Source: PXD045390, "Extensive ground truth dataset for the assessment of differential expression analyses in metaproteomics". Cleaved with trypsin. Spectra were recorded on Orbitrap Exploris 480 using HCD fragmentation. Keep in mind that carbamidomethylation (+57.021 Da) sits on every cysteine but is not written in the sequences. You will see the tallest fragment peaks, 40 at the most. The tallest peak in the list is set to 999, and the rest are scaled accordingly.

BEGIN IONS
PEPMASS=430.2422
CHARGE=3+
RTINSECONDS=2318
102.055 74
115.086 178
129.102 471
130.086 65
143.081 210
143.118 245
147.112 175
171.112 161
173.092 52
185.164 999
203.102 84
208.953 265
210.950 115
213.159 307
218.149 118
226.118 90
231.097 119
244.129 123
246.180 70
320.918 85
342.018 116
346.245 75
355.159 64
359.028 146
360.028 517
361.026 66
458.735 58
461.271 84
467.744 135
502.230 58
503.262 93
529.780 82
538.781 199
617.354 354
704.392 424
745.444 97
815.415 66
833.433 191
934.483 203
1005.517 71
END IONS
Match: LVAATESGVDKAK - 99%
Mods: none | Calculated monoisotopic mass: 1287.7034 Da | Mass error: +1.0 ppm | Matched intensity: 75% | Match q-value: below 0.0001 | Precursor neutral mass: 1287.705 Da
What each peak is: 102.055 = imm(E) | 115.086 = int(AA-CO) | 129.102 = y1-H2O | 130.086 = y1-NH3 | 143.081 = int(AA) | 143.118 = int(VA-CO) | 147.112 = y1 | 171.112 = int(VA) | 173.092 = int(AT) | 185.164 = a2 | 203.102 = int(TE-CO) | 213.159 = b2 | 218.149 = y2 | 231.097 = int(TE) | 244.129 = int(DK) | 346.245 = y3 | 458.735 = y9-H2O 2+ | 461.271 = y4 | 467.744 = y9 2+ | 503.262 = y10 2+ | 529.780 = y11-H2O 2+ | 538.781 = y11 2+ | 617.354 = y6 | 704.392 = y7 | 833.433 = y8 | 934.483 = y9 | 1005.517 = y10